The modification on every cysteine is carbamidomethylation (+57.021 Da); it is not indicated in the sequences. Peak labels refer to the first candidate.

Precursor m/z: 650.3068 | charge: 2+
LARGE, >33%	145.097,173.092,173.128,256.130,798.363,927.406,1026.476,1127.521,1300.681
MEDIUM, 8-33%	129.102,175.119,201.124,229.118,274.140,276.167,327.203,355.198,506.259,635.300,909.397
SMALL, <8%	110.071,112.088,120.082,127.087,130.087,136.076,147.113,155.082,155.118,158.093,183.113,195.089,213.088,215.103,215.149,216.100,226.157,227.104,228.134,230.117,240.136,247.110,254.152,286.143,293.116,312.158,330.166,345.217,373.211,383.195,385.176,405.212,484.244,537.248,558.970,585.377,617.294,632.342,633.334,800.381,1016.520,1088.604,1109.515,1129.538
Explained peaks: 175.119 y1 | 276.167 y2 | 405.212 y3 | 506.259 y4 | 635.300 y5 | 798.363 y6 | 927.406 y7 | 1026.476 y8 | 1127.521 y9 | 173.092 b2 | 274.140 b3 | 373.211 b4 | 158.093 y1-17 | 617.294 y5-18 | 909.397 y7-18 | 1109.515 y9-18 | 155.082 b2-18 | 256.130 b3-18 | 355.198 b4-18 | 484.244 b5-18 | 145.097 a2 | 173.128 internal-TV-28 | 183.113 internal-TV-18 | 201.124 internal-TV | 229.118 internal-VE | 293.116 internal-EY | 312.158 internal-TVE-18 | 330.166 internal-TVE | 112.088 imm R-17 | 136.076 imm Y
Sequences that fit: {"TATVEYETETR": "very high"}
Formula: C54H86N14O23 | Intensity explained: 77% | Backbone bonds with an ion: 9 of 10 | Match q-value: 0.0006 | Source protein: Elongation factor Tu (LOC100830133, I1IB68) | Protein's organism: Brachypodium distachyon

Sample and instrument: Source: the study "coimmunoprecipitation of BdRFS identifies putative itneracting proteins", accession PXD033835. Taxon: Brachypodium distachyon. Recorded for this sample: material: leaf; health: healthy; extract: co-immunoprecipitation eluate, in-gel trypsin digest. Enzymatic digestion was performed using trypsin. Instrument of acquisition: Q Exactive HF. Where isotope peaks gave a fragment's charge, it was converted to its singly charged m/z.